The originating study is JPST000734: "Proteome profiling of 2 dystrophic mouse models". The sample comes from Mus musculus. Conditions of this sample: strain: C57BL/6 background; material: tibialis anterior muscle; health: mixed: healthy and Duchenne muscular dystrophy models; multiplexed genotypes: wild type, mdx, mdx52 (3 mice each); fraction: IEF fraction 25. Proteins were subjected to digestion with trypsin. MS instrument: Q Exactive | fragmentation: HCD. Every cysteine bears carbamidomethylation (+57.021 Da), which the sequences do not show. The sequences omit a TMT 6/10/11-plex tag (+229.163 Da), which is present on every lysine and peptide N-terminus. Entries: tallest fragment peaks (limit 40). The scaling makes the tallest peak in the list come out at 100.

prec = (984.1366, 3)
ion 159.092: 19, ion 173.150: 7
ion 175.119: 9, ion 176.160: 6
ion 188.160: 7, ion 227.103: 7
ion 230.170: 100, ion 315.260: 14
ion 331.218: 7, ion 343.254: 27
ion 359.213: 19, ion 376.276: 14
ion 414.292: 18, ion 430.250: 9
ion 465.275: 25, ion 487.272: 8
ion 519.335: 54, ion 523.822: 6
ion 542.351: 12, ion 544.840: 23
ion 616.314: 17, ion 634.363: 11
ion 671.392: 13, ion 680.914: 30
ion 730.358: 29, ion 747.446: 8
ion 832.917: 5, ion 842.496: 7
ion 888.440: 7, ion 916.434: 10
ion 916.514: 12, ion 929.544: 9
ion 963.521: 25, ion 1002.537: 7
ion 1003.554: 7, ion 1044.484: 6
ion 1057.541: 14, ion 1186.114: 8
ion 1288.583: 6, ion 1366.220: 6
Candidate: EAGENWQENPETYEDSFYKR - secure
Chemical formula: C125[13C]8H190N30[15N]2O44; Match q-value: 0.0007; Protein's organism: Mus musculus; Residues the ladder does not order: Q7-D15, S16-K19
Peak assignments: imm(W) at 159.092 | y1 at 175.119 | tag ion at 230.170 | a1 at 331.218 | b1 at 359.213 | b2 at 430.250 | y5^2 at 465.275 | b3 at 487.272 | b4 at 616.314 | b5 at 730.358 | a6 at 888.440 | b6 at 916.434 | y5 at 929.544